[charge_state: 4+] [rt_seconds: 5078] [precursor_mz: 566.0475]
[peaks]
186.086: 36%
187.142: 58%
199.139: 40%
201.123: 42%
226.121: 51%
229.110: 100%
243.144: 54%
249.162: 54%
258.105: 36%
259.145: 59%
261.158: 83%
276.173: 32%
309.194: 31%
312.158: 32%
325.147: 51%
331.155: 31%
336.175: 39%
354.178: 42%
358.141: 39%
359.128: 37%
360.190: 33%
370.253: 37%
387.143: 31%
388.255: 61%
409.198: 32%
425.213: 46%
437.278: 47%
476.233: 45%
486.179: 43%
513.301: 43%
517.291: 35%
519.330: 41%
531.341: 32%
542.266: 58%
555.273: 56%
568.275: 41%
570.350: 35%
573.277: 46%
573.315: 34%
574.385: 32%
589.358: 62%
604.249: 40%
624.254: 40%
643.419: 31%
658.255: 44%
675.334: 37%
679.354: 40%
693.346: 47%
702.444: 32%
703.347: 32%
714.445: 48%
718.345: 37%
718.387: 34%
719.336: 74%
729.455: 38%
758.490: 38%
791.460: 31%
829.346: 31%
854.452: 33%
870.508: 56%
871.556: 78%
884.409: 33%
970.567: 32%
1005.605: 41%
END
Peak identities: {"y3 +LQK": 388.255, "y6 +AAI": 643.419, "y7 +A": 714.445, "y9 +QQ": 970.567, "b5": 555.273, "b6 +Y": 718.345, "b3-H2O": 312.158, "a2": 187.142}
Candidate: ITDPQYFLDTPQQAAAILQK [0.90]
Modified residues: none | Molecular formula: C103H161N25O32 | Mass error: -5.8 ppm | Backbone bonds with an ion: 6 of 19 | Precursor neutral mass: 2260.161 Da | Residues whose order the peaks leave open: I1-Q5, F7-P11, A15-I17, L18-K20

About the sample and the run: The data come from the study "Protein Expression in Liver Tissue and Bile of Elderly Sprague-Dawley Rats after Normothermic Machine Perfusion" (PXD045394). Taxonomy: Rattus norvegicus. The protein sample was treated with trypsin for digestion. The experiment used impact II as its mass spectrometer.